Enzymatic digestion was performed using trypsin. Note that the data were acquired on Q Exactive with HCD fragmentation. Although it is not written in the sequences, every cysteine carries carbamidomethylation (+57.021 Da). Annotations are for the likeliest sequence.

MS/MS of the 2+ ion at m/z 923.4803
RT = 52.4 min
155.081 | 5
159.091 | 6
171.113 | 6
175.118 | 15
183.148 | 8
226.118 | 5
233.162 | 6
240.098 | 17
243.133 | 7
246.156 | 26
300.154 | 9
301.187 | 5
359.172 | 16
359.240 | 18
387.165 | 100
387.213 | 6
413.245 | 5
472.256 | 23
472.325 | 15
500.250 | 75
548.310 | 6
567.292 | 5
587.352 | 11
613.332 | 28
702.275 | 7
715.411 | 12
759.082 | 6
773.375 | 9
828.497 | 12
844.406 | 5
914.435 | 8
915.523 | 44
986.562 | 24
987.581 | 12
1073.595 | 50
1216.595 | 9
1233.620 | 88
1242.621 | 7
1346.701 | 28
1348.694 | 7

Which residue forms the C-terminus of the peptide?
Arginine, symbol R.

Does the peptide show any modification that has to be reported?
Yep: cyclisation to pyroglutamate on the N-terminus.

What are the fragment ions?
175.118	y1 +R
246.156	y2 +A
359.240	y3 +I
472.325	y4 +I
587.352	y5 +D
715.411	y6 +Q
828.497	y7 +L
915.523	y8 +S
986.562	y9 +A
1073.595	y10 +S
1233.620	y11 +C
1346.701	y12 +L
240.098	b2 +(-17.03)-QQ
387.165	b3 +F
500.250	b4 +L
613.332	b5 +L
773.375	b6 +C
1216.595	y11-NH3
359.172	a3
472.256	a4

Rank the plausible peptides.
(-17.03)-QQFLLCSASLQDIIAR
How sure: 0.99
Close rivals: nothing close